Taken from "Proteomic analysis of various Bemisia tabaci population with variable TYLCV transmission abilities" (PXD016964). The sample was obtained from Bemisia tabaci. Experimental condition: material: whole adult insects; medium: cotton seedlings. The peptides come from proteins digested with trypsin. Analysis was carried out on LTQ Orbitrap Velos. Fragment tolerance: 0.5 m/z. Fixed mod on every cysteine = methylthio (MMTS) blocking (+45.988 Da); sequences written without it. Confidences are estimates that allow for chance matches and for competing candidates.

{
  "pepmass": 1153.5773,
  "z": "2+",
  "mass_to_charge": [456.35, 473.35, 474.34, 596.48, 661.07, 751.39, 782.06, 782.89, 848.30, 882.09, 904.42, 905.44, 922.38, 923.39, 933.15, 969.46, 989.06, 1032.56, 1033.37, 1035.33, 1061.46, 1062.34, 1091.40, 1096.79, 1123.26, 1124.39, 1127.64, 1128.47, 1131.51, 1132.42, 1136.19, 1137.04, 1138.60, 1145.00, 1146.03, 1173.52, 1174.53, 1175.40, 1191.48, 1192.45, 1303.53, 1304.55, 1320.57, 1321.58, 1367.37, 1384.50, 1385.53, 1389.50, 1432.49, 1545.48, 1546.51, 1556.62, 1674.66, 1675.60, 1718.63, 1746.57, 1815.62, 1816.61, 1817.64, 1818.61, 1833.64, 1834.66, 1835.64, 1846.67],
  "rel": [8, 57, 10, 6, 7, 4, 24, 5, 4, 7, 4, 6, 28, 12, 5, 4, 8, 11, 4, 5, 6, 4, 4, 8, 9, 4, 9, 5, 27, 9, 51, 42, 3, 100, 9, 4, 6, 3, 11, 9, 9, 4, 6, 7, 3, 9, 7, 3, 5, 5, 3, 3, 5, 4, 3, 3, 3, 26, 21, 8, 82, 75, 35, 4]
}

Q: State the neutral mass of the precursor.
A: 2305.140 Da, found by subtracting 1.00728 from the m/z and multiplying the difference by 2.

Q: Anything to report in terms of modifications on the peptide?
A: No.

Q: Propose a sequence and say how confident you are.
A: NQSLTAELEEIRGNYDNALR [very high]

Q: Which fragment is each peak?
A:
473.35  y4
751.39  y6
922.38  y8
1191.48  y10
596.48  y10++
1320.57  y11
782.06  y13++
882.09  y15++
989.06  y17++
1032.56  y18++
1384.50  b12
1718.63  b15
1833.64  b16
848.30  y7-NH3
904.42  y8-H2O
905.44  y8-NH3
1061.46  y9-NH3
1173.52  y10-H2O
1174.53  y10-NH3
1303.53  y11-NH3
1432.49  y12-NH3
1674.66  y14-NH3
1846.67  y16-NH3
969.46  b9-NH3
1815.62  b16-H2O
1816.61  b16-NH3
474.34  y4 isotope
923.39  y8 isotope
1062.34  y9-NH3 isotope
1175.40  y10-NH3 isotope
1192.45  y10 isotope
1304.55  y11-NH3 isotope
1385.53  b12 isotope
1675.60  y14-NH3 isotope
1817.64  b16-NH3 isotope
1834.66  b16 isotope

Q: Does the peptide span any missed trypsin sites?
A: It contains 1, located after R12.

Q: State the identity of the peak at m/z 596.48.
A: m/z 596.48, ion y10++, the last 10 residues (IRGNYDNALR), charge 2+.

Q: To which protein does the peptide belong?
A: Myosin tail domain-containing protein (BEMITA_LOCUS10627, A0A9P0ADE7), residues 358 to 377.

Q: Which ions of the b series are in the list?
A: b12, b15 and b16.